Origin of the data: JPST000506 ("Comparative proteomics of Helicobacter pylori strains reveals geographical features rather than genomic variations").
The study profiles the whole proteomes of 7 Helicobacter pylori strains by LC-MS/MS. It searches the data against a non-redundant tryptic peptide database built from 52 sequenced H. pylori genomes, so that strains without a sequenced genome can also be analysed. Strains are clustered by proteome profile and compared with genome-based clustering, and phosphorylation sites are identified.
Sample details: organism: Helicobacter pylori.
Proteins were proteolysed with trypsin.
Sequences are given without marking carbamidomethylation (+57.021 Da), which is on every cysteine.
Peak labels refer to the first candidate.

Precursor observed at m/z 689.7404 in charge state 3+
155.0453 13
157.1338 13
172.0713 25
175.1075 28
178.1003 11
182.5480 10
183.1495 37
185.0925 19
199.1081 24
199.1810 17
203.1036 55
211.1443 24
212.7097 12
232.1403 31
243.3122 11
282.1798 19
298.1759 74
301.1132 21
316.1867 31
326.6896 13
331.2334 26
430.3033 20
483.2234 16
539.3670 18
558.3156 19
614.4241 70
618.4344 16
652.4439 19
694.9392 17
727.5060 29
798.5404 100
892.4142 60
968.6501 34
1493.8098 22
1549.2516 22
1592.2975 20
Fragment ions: 331.2334 = y3 | 430.3033 = y4 | 614.4241 = y6 | 727.5060 = y7 | 798.5404 = y8 | 968.6501 = y10 | 203.1036 = b2 | 316.1867 = b3 | 558.3156 = b5 | 185.0925 = b2-H2O | 298.1759 = b3-H2O | 175.1075 = a2 | 172.0713 = internal-GN | 199.1081 = internal-PT
Possible peptides: {"TTIIEPTAGNTGIALALVAIK": "45%", "TTIIEPTAGNTGIALALVALK": "45%"}
Leucine and isoleucine cannot be told apart here.